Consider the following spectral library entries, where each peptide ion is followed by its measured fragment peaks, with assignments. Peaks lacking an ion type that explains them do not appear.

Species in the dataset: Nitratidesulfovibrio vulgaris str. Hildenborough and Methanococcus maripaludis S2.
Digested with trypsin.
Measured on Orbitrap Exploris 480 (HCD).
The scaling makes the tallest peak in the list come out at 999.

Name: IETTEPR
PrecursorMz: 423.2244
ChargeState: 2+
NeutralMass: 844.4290
mz: [102.055,158.093,175.120,215.140,243.135,255.146,272.173,293.156,401.220,502.263,585.301,603.312,714.344,732.355]
height: [72,26,96,478,238,77,343,16,46,123,25,999,176,472]
annotation: ["imm(E)","y1-NH3","y1","a2","b2","y2-NH3","y2","y5-H2O^2","y3","y4","y5-H2O","y5","y6-H2O","y6"]
Estimated probability: 99%

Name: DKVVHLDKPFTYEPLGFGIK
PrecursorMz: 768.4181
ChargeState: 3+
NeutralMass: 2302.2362
mz: [110.072,120.081,129.103,130.087,136.076,147.113,226.121,244.131,325.188,343.200,442.268,494.278,521.312,579.326,590.329,684.871,692.416,731.451,762.751,778.398,786.907,807.441,860.492,862.958,931.499,935.549,981.028,1022.526,1030.582,1124.602,1271.688,1368.737]
height: [236,446,999,131,301,275,160,253,117,274,179,83,83,184,87,106,139,591,157,205,124,137,174,105,341,106,212,138,210,168,87,197]
annotation: ["imm(H)","imm(F)","y1-H2O","y1-NH3","imm(Y)","y1","b2-H2O","b2","b3-H2O","b3","b4","int. HLDK","y5","b5","b10^2","y12^2","b6","y7","parent-NH3^3","b13-NH3^2","b13^2","b7","y8","y15^2","y16^2","b8","y17^2","b18^2","y18^2","y10","y11","y12"]
Estimated probability: 90%

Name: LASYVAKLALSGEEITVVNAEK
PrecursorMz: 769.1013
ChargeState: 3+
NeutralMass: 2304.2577
mz: [102.055,129.102,136.076,147.113,157.134,185.129,254.150,272.163,316.117,347.192,350.174,417.218,421.210,435.225,443.229,461.236,534.295,560.306,566.294,659.374,733.428,760.422,846.510,873.506,886.490,917.550,1002.550,1017.549,1030.637,1052.557,1061.084,1096.595,1131.589,1188.614,1275.650,1432.778,1459.768]
height: [130,324,308,97,359,343,78,137,67,90,65,93,100,63,261,294,95,464,75,349,116,999,162,405,105,234,218,82,134,107,134,61,87,172,197,116,67]
annotation: ["imm(E)","y1-H2O","imm(Y)","y1","a2","b2","b3-H2O","b3","int. GEE","y3","int. SYV","b4-H2O","int. ASYV","b4","y4-H2O","y4","b5","y5","y10^2","y6","b7","y7","b8","y8","y17^2","b9","y9","y19^2","b10","y20-NH3^2","y20^2","y21^2","y10","y11","y12","b14","y14"]
Estimated probability: 90%

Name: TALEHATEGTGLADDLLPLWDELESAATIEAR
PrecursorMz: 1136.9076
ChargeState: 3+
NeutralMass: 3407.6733
mz: [110.072,159.093,175.121,246.157,302.101,375.202,512.253,589.331,591.290,641.301,660.372,724.362,731.411,732.846,741.844,818.441,835.412,850.936,947.484,993.488,1011.497,1060.560,1068.517,1110.562,1189.623,1190.605,1252.635,1286.609,1304.647,1490.735,1700.879,1708.848]
height: [547,351,578,439,315,640,444,338,321,512,640,397,584,346,735,999,310,897,902,291,465,457,419,292,430,350,347,301,721,446,895,551]
annotation: ["imm(H)","imm(W)","y1","y2","int. ADD","y3","int. PLWD","y5","b12^2","int. PLWDE","y6","b7","y7","b15-H2O^2","b15^2","y8","b8-H2O","y15^2","y9","b10-H2O","b10","y10","b11","b21^2","y11","y22-H2O^2","b13","y12-H2O","y12","y13","y15","b17"]
Estimated probability: 99%